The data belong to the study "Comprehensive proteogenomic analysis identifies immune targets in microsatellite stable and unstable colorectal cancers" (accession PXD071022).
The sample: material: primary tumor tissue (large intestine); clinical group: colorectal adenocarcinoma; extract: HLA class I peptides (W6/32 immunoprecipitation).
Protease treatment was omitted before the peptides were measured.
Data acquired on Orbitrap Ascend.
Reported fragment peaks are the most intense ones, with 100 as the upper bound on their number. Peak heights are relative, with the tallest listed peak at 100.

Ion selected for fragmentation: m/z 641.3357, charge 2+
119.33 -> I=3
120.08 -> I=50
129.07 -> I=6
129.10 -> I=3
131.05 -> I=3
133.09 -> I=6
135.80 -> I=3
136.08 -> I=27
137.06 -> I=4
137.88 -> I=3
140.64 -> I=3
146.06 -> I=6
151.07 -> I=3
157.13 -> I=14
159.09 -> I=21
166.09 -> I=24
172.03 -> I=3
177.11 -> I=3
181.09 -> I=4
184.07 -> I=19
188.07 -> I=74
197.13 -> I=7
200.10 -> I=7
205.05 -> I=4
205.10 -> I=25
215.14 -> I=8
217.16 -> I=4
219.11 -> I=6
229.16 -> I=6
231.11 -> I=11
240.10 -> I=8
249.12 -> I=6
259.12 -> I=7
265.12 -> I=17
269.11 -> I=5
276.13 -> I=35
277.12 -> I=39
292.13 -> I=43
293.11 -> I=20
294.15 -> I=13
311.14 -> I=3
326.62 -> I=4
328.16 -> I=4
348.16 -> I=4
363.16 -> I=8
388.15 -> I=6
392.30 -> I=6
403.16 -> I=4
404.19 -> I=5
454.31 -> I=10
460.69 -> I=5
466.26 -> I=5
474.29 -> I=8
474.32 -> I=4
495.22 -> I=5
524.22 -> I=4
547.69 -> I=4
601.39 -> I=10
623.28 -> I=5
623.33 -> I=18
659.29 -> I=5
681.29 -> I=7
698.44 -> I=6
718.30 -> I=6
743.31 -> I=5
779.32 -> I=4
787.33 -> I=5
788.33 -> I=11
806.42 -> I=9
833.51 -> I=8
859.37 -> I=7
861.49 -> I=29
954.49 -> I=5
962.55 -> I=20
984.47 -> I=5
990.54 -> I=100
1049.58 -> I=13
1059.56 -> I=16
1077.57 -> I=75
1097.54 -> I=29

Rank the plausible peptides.
AILRFPYESW
Confidence: confident

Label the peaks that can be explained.
120.08 = imm. F; 136.08 = imm. Y; 157.13 = a2; 159.09 = imm. W; 205.10 = y1; 265.12 = int YE-CO; 292.13 = y2; 293.11 = int YE; 403.16 = y3-H2O; 454.31 = b4; 601.39 = b5; 681.29 = y5; 698.44 = b6; 833.51 = a7; 861.49 = b7; 962.55 = a8; 984.47 = y7; 990.54 = b8; 1049.58 = a9; 1059.56 = b9-H2O; 1077.57 = b9; 1097.54 = y8

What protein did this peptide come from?
Dual specificity mitogen-activated protein kinase kinase 3 (MAP2K3, P46734), residues 262 to 271.

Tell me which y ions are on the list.
y1, y2, y5, y7 and y8.

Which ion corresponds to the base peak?
The ion b8 gives the peak at m/z 990.54; it corresponds to the first 8 residues (AILRFPYE), charge 1+.

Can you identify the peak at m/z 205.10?
The peak at m/z 205.10 comes from y1, that is, the last residue (W), charge 1+.